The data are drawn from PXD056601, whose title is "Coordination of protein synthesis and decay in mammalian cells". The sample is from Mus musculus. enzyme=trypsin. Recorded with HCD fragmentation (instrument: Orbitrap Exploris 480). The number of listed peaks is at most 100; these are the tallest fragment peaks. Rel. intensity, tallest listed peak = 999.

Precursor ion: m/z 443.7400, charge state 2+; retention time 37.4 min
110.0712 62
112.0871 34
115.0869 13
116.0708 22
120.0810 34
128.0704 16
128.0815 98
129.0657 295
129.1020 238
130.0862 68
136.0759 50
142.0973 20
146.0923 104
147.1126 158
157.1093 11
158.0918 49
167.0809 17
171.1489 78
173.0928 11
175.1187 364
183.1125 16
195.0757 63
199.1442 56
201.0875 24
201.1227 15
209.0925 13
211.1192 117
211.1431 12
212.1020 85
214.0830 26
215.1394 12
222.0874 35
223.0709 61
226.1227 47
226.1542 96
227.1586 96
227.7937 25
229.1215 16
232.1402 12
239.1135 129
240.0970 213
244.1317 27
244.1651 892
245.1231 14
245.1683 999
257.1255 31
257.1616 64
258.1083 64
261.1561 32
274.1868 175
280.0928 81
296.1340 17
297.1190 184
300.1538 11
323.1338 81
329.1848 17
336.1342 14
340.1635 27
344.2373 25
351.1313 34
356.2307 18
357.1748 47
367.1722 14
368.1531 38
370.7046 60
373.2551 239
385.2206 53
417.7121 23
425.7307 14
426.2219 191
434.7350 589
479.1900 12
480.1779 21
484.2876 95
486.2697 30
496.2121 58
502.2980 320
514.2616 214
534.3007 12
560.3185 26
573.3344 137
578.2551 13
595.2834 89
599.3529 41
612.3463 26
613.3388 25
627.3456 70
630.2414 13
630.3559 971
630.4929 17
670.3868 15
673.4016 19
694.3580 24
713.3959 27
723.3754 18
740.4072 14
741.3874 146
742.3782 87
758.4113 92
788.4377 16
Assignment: QQGAEVVR
Confidence: 0.99
Alternatives: none
Chemical formula: C36H63N13O13 | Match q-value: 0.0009 | From protein: NmrA-like family domain-containing protein 1 (Nmral1, Q8K2T1) | Organism: Mus musculus | Residues the ladder does not order: none
Fragment ions: 112.0871: immonium R-NH3, 129.0657: internal-GA, 157.1093: y1-H2O, 158.0918: y1-NH3, 171.1489: internal-VV-CO, 173.0928: internal-AE-CO, 175.1187: y1, 199.1442: internal-VV, 201.0875: internal-AE, 239.1135: b2-H2O, 240.0970: b2-NH3, 257.1255: b2, 257.1616: y2-NH3, 258.1083: internal-GAE, 274.1868: y2, 296.1340: b3-H2O, 297.1190: b3-NH3, 300.1538: internal-AEV, 356.2307: y3-NH3, 357.1748: internal-GAEV, 367.1722: b4-H2O, 368.1531: b4-NH3, 370.7046: y7-H2O++, 373.2551: y3, 434.7350: precursor-H2O++, 484.2876: y4-H2O, 496.2121: b5-H2O, 502.2980: y4, 573.3344: y5, 595.2834: b6-H2O, 612.3463: y6-H2O, 630.3559: y6, 740.4072: y7-H2O, 741.3874: y7-NH3, 758.4113: y7